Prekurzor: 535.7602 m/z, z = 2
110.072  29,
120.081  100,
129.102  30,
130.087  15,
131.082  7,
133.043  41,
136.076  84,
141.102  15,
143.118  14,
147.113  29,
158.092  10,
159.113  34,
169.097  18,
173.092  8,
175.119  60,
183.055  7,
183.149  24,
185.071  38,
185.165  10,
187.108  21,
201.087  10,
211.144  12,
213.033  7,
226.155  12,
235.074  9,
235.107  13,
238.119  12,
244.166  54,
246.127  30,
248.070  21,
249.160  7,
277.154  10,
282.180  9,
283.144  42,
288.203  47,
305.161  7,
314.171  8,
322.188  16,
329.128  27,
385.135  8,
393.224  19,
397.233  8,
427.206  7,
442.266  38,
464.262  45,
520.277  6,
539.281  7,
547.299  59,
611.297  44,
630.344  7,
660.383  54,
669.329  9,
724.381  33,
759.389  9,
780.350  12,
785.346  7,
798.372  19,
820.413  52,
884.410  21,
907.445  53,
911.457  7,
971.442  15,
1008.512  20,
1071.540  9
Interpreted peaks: imm(F) at 120.08, imm(C(cam)) at 133.04, y1-NH3 at 158.09, a2 at 159.11, b2-H2O at 169.10, y1 at 175.12, b2 at 187.11, y2-NH3 at 305.16, y2 at 322.19, b3-H2O at 329.13, y3 at 393.22, y4 at 464.26, y5-CH4SO at 547.30, y5 at 611.30, y6-CH4SO at 660.38, y6 at 724.38, y7-CH4SO at 820.41, y7 at 884.41, y8-CH4SO at 907.45, y8 at 971.44
Best candidate: VSC(cam)LM(ox)AAFR
Probability correct: 99%
Mods: carbamidomethylation on C3 and oxidation on M5 | Chemical formula: C45H75N13O13S2 | Share of listed intensity explained: 48% | Bonds covered: 8 of 8 | Precursor neutral mass: 1069.506 Da | Order taken from the database: none

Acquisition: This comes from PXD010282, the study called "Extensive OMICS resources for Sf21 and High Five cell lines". Species in the dataset: Spodoptera frugiperda and Trichoplusia ni. Sample details: strain: Sf21; material: cells; extract: tryptic peptides, high pH reversed-phase prefractionated; method: MaxQuant Andromeda peak list, HCD FTMS. Protease: trypsin. Note that fragments of known charge are reported as if singly charged.